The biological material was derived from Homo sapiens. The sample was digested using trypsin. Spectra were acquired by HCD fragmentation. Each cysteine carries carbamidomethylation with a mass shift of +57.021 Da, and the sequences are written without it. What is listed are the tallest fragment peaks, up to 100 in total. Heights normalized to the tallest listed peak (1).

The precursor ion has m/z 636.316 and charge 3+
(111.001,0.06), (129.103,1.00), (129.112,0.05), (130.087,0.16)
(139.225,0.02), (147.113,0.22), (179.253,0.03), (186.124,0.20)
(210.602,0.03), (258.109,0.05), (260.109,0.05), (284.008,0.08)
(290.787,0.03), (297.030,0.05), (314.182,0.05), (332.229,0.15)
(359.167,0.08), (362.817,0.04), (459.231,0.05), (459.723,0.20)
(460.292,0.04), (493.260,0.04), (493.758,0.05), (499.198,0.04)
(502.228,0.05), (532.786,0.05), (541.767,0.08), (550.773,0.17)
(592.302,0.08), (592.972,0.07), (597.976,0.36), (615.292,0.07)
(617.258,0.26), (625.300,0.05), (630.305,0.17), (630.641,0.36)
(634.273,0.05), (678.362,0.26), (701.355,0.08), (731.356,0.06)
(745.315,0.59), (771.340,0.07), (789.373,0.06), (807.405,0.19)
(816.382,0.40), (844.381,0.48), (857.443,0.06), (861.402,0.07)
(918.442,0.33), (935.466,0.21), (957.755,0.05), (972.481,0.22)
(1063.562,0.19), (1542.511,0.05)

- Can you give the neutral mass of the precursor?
  By the relation M = (m/z − 1.00728) × 3, M is 1905.926 Da.

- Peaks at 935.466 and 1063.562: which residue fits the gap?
  A difference of 128.096 is observed; it matches lysine (K), residue mass 128.095.

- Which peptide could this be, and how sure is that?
  DSREEQVKQESMQGKK
ID confidence: very high

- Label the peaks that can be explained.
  {"147.113": "y1", "332.229": "y3", "460.292": "y4", "678.362": "y6", "807.405": "y7", "935.466": "y8", "1063.562": "y9", "597.976": "y15+++", "359.167": "b3", "617.258": "b5", "745.315": "b6", "844.381": "b7", "972.481": "b8", "550.773": "b9++", "615.292": "b10++", "129.103": "y1-H2O", "130.087": "y1-NH3", "918.442": "y8-NH3", "459.231": "y8-H2O++", "459.723": "y8-NH3++", "701.355": "y12-H2O++", "541.767": "b9-H2O++", "816.382": "a7", "630.305": "precursor-H2O+++", "630.641": "precursor-NH3+++", "186.124": "internal GK", "258.109": "internal EQ", "260.109": "internal MQ", "314.182": "internal QGK", "502.228": "internal SREE"}